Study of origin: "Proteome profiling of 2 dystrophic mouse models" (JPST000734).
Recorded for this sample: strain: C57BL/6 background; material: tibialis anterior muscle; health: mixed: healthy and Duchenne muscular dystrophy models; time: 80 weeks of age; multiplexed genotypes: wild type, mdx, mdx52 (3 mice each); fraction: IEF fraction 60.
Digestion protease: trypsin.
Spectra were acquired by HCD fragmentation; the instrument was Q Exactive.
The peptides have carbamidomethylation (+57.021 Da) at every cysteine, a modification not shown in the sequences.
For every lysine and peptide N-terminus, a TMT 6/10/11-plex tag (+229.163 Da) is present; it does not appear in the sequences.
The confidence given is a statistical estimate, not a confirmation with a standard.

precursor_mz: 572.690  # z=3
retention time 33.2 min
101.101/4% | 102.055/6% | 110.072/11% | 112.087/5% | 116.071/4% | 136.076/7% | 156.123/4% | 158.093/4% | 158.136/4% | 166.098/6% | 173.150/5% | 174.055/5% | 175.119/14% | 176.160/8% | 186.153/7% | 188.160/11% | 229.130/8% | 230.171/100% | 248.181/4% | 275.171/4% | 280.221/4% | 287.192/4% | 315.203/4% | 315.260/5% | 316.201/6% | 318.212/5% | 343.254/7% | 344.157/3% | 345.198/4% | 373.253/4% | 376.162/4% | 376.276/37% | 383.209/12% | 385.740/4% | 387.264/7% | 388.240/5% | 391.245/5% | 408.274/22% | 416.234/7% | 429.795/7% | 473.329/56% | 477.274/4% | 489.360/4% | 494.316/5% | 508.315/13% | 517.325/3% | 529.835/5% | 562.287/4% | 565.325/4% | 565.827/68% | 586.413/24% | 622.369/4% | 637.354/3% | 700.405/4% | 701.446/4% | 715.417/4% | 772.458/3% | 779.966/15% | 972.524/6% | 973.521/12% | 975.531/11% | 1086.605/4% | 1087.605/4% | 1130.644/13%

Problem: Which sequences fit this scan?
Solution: GEKIEDIPK [99%]

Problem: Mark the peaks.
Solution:
230.171	cleaved tag
565.827	b6^2+
473.329	y2
376.276	y1
586.413	y3
508.315	b5^2+
1130.644	b6
416.234	b2
102.055	immonium E
388.240	a2
622.369	b7^2+
701.446	y4
715.417	KIED internal
287.192	b1

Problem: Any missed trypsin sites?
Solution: 1: after K3.

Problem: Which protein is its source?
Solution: Coiled-coil domain-containing protein 25 (Ccdc25, Q78PG9), residues 57 to 65.